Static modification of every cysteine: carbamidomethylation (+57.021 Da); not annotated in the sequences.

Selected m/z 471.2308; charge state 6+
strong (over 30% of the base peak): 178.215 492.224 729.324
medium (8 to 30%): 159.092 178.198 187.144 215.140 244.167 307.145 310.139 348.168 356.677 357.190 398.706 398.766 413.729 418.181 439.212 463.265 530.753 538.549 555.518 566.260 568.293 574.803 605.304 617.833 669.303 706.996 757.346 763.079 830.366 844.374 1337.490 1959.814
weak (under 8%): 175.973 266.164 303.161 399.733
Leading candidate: KHWNECEPPDSRRPSEIVIGQCK
Confidence: high
Modifications: only the fixed ones | Formula: C119H188N38O38S2 | Theoretical neutral mass: 2821.3388 Da | Explained intensity: 25% | Stretches of unproven order: K1-H2, W3-E5, C6-E16, G20-Q21, C22-K23
Peak assignments: 159.092 -> imm W | 266.164 -> b2 | 303.161 -> y5^2+ | 307.145 -> y2 | 310.139 -> internal-PPD | 348.168 -> b5^2+ | 418.181 -> y3-NH3 | 492.224 -> y4 | 605.304 -> y5 | 669.303 -> b16^3+ | 706.996 -> b17^3+

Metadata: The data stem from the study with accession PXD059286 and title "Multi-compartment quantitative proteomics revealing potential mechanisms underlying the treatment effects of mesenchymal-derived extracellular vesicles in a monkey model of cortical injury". Taxon: Macaca mulatta. The sample: material: depleted plasma; health: cortical injury of primary motor cortex; time: 14 days after injury (before second infusion). The peptides result from digestion with trypsin. Instrument and fragmentation method: Orbitrap Fusion Lumos, HCD.